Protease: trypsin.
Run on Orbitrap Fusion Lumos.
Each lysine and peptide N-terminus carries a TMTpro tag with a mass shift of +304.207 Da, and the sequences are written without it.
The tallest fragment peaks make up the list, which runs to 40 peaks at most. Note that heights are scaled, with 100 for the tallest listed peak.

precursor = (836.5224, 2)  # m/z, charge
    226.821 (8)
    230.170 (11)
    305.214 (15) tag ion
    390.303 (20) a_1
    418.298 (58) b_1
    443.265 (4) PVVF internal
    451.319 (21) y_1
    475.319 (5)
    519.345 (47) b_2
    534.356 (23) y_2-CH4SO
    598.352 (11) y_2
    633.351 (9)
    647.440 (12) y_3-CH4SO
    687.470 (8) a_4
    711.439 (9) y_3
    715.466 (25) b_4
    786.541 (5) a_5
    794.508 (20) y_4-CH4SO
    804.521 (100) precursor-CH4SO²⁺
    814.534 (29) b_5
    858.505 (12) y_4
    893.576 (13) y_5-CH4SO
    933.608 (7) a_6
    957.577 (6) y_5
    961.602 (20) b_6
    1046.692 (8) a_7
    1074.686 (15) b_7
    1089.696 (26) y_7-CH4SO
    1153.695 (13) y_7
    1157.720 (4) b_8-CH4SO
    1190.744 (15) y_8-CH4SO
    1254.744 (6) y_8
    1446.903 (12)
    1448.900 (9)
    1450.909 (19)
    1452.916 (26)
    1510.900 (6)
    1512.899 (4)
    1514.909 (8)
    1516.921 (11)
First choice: ITPVVFIM[+15.9949]K, 0.99
PTMs: oxidation on M8 | Chemical formula: C67[13C]14H136N12[15N]4O18S | Bonds covered: 7 of 8 | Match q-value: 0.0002 | Order not shown by the fragments: P3-V4